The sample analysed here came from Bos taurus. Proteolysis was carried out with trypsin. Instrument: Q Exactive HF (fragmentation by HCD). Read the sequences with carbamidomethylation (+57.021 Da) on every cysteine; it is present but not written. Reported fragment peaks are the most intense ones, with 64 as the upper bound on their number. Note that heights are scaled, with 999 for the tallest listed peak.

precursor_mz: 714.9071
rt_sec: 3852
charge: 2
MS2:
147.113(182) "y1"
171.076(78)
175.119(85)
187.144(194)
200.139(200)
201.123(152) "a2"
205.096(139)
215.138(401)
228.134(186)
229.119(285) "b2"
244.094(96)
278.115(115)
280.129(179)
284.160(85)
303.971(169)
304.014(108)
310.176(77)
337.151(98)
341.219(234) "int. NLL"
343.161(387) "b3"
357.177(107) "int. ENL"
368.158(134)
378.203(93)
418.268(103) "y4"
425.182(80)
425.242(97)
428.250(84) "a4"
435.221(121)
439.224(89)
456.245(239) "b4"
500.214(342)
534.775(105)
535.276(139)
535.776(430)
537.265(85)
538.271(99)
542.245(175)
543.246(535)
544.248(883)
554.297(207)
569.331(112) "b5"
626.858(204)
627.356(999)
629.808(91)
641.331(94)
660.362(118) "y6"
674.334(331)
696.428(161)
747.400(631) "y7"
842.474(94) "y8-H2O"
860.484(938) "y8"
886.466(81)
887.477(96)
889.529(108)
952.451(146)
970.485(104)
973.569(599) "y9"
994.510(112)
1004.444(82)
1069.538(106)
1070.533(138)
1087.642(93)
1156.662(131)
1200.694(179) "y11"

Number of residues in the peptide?
13 residues long.

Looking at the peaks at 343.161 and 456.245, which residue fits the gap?
Measured gap 113.084 versus residue mass 113.084: a match to leucine or isoleucine (L/I).

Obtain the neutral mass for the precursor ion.
It is 1427.800 Da, since (m/z − 1.00728) × 2 gives that value.

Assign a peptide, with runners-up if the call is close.
VENLLLSNQGTIK (high)

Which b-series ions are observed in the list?
b2, b3, b4 and b5.